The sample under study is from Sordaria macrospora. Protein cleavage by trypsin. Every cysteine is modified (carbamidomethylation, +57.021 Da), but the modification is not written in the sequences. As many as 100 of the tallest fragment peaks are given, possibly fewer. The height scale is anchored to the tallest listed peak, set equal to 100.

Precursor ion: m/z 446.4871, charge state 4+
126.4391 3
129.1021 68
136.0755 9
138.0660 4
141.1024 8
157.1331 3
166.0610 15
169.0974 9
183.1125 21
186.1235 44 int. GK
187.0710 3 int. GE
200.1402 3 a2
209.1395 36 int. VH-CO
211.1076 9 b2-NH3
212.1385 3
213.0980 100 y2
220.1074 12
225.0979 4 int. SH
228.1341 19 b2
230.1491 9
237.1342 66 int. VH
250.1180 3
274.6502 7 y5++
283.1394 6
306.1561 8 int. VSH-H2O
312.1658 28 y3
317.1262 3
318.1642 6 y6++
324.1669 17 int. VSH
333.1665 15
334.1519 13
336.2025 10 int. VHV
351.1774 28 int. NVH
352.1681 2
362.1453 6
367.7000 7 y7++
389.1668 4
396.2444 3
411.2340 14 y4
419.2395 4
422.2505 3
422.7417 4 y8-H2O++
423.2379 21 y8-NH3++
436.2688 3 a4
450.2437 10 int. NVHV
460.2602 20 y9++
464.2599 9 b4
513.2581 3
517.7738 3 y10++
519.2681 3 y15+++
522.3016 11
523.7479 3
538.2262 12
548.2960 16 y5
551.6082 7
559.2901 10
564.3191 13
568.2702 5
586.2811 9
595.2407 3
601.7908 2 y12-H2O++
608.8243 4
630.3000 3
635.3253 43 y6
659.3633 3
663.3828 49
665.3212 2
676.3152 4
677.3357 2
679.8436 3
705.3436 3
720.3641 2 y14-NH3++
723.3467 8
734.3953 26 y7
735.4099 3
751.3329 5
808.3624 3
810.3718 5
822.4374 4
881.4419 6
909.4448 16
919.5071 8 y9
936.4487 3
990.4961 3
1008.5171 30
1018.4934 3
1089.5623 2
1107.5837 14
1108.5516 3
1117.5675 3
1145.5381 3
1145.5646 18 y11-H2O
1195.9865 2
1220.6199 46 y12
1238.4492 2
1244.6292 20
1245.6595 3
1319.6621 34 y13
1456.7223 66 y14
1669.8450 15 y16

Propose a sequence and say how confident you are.
LNVHVGEDGKVSHVVHG
Posterior probability: 99%